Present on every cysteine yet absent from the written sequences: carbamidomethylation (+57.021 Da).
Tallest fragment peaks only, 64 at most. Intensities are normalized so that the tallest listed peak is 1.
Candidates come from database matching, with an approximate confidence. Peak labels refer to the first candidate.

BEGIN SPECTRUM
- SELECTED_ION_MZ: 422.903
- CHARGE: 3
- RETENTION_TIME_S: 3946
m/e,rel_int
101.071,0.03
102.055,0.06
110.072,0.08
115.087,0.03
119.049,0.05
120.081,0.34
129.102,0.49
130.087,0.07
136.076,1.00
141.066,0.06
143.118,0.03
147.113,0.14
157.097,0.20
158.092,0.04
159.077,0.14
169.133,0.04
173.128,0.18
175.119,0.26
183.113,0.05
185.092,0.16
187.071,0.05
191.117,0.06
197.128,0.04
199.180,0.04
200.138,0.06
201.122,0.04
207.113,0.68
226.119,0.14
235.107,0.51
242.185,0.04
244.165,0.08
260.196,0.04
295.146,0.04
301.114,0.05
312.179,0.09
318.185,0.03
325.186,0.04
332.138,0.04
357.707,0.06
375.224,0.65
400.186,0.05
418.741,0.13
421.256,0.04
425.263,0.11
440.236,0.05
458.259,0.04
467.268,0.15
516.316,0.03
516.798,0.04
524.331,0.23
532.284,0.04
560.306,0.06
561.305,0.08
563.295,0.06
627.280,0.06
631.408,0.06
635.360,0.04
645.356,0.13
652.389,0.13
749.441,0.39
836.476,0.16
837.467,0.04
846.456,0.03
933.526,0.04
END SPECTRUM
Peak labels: 101.071 imm(Q), 110.072 imm(H), 136.076 imm(Y), 157.097 internal PS-CO, 158.092 y1-NH3, 169.133 internal VP-CO, 175.119 y1, 185.092 internal PS, 197.128 internal VP, 207.113 a2, 226.119 internal PQ, 235.107 b2, 312.179 y2, 318.185 y5-NH3^2, 325.186 internal PQV, 375.224 y6^2, 418.741 y7^2, 425.263 y3, 458.259 y8-H2O^2, 467.268 y8^2, 516.798 y9^2, 524.331 y4, 635.360 y5-NH3, 652.389 y5, 749.441 y6, 836.476 y7, 933.526 y8
Possible peptides:
1. AYVPSPQVLHR: 0.99
PTMs: none; Bonds covered: 9 of 10; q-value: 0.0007; Source protein: Sodium-dependent phosphate transport protein 2A (Slc34a1, Q60825); Location: 30-40; Taxon: Mus musculus

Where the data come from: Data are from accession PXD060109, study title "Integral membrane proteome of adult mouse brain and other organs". Material from Mus musculus was analysed. Conditions of this sample: genotype: wild type; material: kidney; extract: integral membrane fraction (carbonate-extracted); time: adult. For digestion, trypsin was used.